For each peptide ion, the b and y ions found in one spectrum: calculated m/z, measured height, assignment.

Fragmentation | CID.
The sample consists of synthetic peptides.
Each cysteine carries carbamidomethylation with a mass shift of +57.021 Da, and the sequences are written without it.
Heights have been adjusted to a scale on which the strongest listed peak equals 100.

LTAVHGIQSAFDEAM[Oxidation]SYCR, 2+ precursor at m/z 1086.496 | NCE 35
335.150 3 y2
454.253 1 b9^2+
498.213 5 y3
522.303 31 b5
563.306 1 b11^2+
579.325 16 b6
585.245 15 y4
597.731 2 y9^2+
620.820 2 b12^2+
633.250 2 y10^2+
676.766 1 y11^2+
692.409 31 b7
720.859 2 b14^2+
732.280 9 y5
740.795 4 y12^2+
794.377 2 b15^2+
803.317 24 y6
820.468 38 b8
825.848 1 y14^2+
894.377 100 y15^2+
907.500 11 b9
919.425 1 b17^2+
932.360 67 y7
943.912 25 y16^2+
978.537 22 b10
979.430 26 y17^2+
1047.387 33 y8
1125.605 16 b11
1194.455 34 y9
1240.632 65 b12
1265.493 30 y10
1352.525 56 y11
1369.675 17 b13
1440.712 9 b14
1480.583 43 y12
1587.747 26 b15
1593.667 14 y13
1650.689 79 y14
1674.779 2 b16
1787.748 21 y15
1837.843 3 b17
1886.816 1 y16

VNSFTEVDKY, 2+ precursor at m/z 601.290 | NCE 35
182.081 12 y1
214.119 27 b2
301.151 11 b3
310.176 24 y2
327.161 1 y5^2+
425.203 37 y3
448.219 5 b4
451.219 2 y7^2+
494.735 4 y8^2+
510.753 19 b9^2+
524.271 26 y4
549.267 6 b5
551.756 10 y9^2+
653.314 25 y5
678.309 14 b6
754.362 61 y6
777.378 16 b7
892.405 28 b8
901.430 33 y7
988.462 100 y8
1020.500 35 b9
1102.505 14 y9

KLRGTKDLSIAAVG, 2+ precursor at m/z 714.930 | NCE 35
242.186 1 b2
246.145 1 y3
317.182 1 y4
398.287 1 b3
400.243 1 b7^2+
430.266 1 y5
437.256 1 y9^2+
455.309 1 b4
456.785 1 b8^2+
500.301 2 b9^2+
516.290 1 y11^2+
517.298 1 y6
556.357 6 b5
556.843 6 b10^2+
592.362 14 b11^2+
594.341 1 y12^2+
627.880 39 b12^2+
630.382 2 y7
650.883 2 y13^2+
677.414 100 b13^2+
684.452 2 b6
745.409 1 y8
799.478 5 b7
873.504 1 y9
912.562 3 b8
974.552 1 y10
999.595 1 b9
1031.573 1 y11
1112.679 7 b10
1183.716 1 b11
1187.674 1 y12
1254.753 1 b12
1300.758 1 y13

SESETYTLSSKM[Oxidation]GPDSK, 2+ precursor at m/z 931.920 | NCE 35
304.114 3 b3
349.172 1 y3
433.157 3 b4
433.208 3 y8^2+
446.225 8 y4
503.246 25 y5
533.266 2 y10^2+
534.204 5 b5
583.790 5 y11^2+
607.283 2 b11^2+
650.281 27 y6
665.321 9 y12^2+
697.268 8 b6
709.311 1 b13^2+
715.845 34 y13^2+
757.838 1 b14^2+
778.376 20 y7
780.367 25 y14^2+
798.315 6 b7
815.351 15 b15^2+
823.883 84 y15^2+
858.867 7 b16^2+
865.408 45 y8
888.404 44 y16^2+
911.399 14 b8
952.440 91 y9
998.431 8 b9
1065.525 49 y10
1085.463 3 b10
1166.572 75 y11
1213.558 8 b11
1329.635 31 y12
1360.594 12 b12
1417.615 11 b13
1430.683 15 y13
1514.668 1 b14
1559.726 2 y14
1629.695 100 b15
1646.758 2 y15
1716.727 2 b16

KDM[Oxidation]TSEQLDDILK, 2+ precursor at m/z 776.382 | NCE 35
244.129 6 b2
260.197 25 y2
373.281 47 y3
391.165 6 b3
418.676 2 b7^2+
422.742 1 y7^2+
475.218 5 b8^2+
488.308 95 y4
492.212 6 b4
530.780 1 y9^2+
532.732 4 b9^2+
579.244 6 b5
581.304 10 y10^2+
590.245 19 b10^2+
603.335 37 y5
646.787 8 b11^2+
654.821 6 y11^2+
703.329 27 b12^2+
708.287 25 b6
712.335 20 y12^2+
716.419 36 y6
836.345 24 b7
844.477 38 y7
949.430 21 b8
973.520 36 y8
1060.552 61 y9
1064.456 92 b9
1161.600 56 y10
1179.483 100 b10
1292.568 68 b11
1308.635 36 y11
1405.651 64 b12
1423.662 77 y12